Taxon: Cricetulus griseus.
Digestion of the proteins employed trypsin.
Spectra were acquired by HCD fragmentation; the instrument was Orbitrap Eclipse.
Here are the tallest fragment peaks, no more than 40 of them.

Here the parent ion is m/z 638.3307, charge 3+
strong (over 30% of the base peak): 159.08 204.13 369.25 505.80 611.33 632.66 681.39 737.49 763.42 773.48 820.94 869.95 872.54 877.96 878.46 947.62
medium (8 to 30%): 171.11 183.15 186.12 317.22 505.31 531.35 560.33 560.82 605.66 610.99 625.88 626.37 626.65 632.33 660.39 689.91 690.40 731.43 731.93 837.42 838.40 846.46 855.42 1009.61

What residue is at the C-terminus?
Lysine, written K.

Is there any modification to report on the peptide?
Yes. To be listed: oxidation on M5.

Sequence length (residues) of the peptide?
The peptide has 17 residues.

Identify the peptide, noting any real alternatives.
GTNDM(ox)QLQHVIETLIGK
Match confidence: 99%
Could also be: none close

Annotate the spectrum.
b2 at 159.08; IG internal at 171.11; y2-H2O at 186.12; y2 at 204.13; y3 at 317.22; y9^2+ at 505.31; y9^2+ iso1 at 505.80; y5 at 531.35; y10-H2O^2+ at 560.33; y10-NH3^2+ at 560.82; y11^2+ at 625.88; precursor-H2O^3+ at 632.33; precursor-NH3^3+ at 632.66; y6 at 660.39; y12-NH3^2+ at 681.39; y12^2+ at 689.91; y13-CH4SO^2+ at 731.43; y13-CH4SO^2+ iso1 at 731.93; y13^2+ at 763.42; y7 at 773.48; y14^2+ at 820.94; b15^2+ at 855.42; y8 at 872.54; y15^2+ at 877.96; y15^2+ iso1 at 878.46; y9 at 1009.61

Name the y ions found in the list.
y2, y3, y5, y6, y7, y8, y9, y11, y12, y13, y14 and y15.

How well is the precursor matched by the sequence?
The calculated m/z comes out at 638.3314, for an error of -1.1 ppm.